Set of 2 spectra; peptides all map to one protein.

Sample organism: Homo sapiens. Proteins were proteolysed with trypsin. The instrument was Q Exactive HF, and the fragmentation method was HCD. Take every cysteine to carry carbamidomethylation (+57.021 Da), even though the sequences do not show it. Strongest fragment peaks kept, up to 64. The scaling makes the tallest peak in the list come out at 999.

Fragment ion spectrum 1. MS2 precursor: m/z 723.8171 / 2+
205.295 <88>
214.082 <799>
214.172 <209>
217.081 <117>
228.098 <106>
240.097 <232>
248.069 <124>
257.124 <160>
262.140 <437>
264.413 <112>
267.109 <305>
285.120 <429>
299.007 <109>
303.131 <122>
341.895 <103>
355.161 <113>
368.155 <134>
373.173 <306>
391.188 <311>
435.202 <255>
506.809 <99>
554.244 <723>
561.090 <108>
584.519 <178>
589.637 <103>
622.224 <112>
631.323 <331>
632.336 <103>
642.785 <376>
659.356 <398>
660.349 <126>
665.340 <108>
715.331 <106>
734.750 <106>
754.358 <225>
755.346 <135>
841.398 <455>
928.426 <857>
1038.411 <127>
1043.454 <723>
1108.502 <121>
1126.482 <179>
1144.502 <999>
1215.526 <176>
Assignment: GSSATDSSK(+72.02)YEDK
Match confidence: 90%
Peaks accounted for: 214.082 [b3-H2O] | 217.081 [int. TD] | 262.140 [y2] | 285.120 [b4-H2O] | 303.131 [b4] | 373.173 [y3-H2O] | 391.188 [y3] | 554.244 [y4] | 642.785 [y11-H2O++] | 754.358 [y5] | 841.398 [y6] | 928.426 [y7] | 1043.454 [y8] | 1126.482 [y9-H2O] | 1144.502 [y9] | 1215.526 [y10]

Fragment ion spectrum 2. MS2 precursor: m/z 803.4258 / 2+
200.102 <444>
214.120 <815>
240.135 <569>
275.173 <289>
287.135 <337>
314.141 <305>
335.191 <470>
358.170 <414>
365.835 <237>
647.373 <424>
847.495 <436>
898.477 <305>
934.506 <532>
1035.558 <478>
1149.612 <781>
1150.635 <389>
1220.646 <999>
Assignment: VSAQANTSK(+72.02)AQLSTK
Match confidence: 90%
Peaks accounted for: 200.102 [int. AQ] | 240.135 [b3-H2O] | 287.135 [int. SAQ] | 335.191 [y3] | 358.170 [int. SAQA] | 647.373 [y6] | 847.495 [y7] | 934.506 [y8] | 1035.558 [y9] | 1149.612 [y10] | 1220.646 [y11]

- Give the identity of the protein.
  PWWP domain-containing protein 2A (PWWP2A, Q96N64).

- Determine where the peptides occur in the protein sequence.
  GSSATDSSKYEDK (339-351), VSAQANTSKAQLSTK (401-415).

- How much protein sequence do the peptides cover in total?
  Sequence coverage is 4% (28 of 755 residues).